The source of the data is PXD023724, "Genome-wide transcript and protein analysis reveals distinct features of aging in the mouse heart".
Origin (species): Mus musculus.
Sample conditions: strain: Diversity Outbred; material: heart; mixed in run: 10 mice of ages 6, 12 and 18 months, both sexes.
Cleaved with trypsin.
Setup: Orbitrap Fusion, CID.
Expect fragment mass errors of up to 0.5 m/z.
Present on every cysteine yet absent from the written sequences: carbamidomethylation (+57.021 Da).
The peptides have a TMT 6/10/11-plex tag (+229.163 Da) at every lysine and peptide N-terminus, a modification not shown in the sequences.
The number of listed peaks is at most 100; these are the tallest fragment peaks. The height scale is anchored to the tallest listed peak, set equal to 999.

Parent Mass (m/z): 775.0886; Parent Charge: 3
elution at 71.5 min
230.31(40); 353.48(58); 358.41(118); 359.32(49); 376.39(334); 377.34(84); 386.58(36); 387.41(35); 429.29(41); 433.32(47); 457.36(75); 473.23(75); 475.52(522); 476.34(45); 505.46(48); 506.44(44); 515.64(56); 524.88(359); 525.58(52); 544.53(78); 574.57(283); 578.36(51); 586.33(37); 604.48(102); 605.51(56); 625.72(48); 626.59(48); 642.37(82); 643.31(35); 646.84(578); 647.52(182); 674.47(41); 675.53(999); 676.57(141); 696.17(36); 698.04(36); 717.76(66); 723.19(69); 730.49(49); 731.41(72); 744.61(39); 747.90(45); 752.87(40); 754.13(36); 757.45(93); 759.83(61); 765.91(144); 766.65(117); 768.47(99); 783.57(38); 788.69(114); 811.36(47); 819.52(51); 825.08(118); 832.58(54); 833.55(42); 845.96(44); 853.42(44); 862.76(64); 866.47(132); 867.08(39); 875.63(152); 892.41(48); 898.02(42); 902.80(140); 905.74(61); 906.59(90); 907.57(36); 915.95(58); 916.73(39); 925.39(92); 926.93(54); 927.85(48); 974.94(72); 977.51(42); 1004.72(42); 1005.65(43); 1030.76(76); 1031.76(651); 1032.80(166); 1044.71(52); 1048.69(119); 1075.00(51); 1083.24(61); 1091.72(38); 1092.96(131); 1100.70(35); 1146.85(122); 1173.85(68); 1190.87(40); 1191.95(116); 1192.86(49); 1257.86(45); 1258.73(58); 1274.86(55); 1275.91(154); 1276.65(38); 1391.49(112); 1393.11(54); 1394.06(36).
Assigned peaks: y_1+ at 376.39 | y_2+ at 475.52 | y_3+ at 574.57 | y_4+ at 675.53 | y_5+ at 788.69 | y_6+ at 902.80 | y_7+ at 1031.76 | y_8+ at 1146.85 | y_9+ at 1275.91 | y_10++ at 696.17 | b_5+ at 862.76 | b_7+ at 1048.69 | b_7++ at 524.88 | b_9++ at 646.84 | b_11++ at 768.47 | b_12++ at 825.08 | b_13++ at 875.63 | b_14++ at 925.39 | y_9-H2O+ at 1257.86 | b_13-H2O++ at 866.47 | a_1+ or y_1-H2O+ at 358.41 | y_1+ iso1 at 377.34 | y_2+ iso1 at 476.34 | y_4+ iso1 at 676.57 | y_7+ iso1 at 1032.80
Leading candidate: RVTFEADEN[Deamidated]ENITVVK
Estimated probability: 98%
Modifications: deamidation on N9
Calculated monoisotopic mass: 2322.2473 Da
Precursor mass error: -1.4 ppm
Matched intensity: 56%
Bonds covered: 11 of 15
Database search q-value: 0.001
Species: Mus musculus
Observed mass: 2322.244 Da
Order taken from the database: R1-E5